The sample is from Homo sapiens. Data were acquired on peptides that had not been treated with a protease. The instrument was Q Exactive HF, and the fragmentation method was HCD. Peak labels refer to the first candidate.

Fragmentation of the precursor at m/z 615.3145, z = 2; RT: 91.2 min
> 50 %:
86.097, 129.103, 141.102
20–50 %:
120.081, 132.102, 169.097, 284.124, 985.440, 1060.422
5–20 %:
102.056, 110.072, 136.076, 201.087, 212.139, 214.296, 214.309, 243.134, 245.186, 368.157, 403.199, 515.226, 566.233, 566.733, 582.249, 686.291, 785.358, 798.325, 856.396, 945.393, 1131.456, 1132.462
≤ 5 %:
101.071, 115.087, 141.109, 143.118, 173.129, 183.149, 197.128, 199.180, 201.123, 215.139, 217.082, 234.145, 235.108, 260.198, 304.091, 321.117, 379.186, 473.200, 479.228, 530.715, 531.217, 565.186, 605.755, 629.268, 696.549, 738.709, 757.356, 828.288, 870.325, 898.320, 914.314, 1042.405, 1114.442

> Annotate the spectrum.
132.102 → y1 +L
245.186 → y2 +L
368.157 → b3 +TEH
515.226 → b4 +F
629.268 → b5 +N
686.291 → b6 +G
785.358 → b7 +V
856.396 → b8 +A
985.440 → b9 +E
86.097 → imm. L/I
102.056 → imm. E
110.072 → imm. H
120.081 → imm. F

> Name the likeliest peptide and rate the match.
TEHFNGVAELL
Probability correct: 99%

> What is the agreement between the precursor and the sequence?
Since the calculated m/z is 615.3117, the error works out to +4.6 ppm.

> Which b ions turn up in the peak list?
b3, b4, b5, b6, b7, b8 and b9.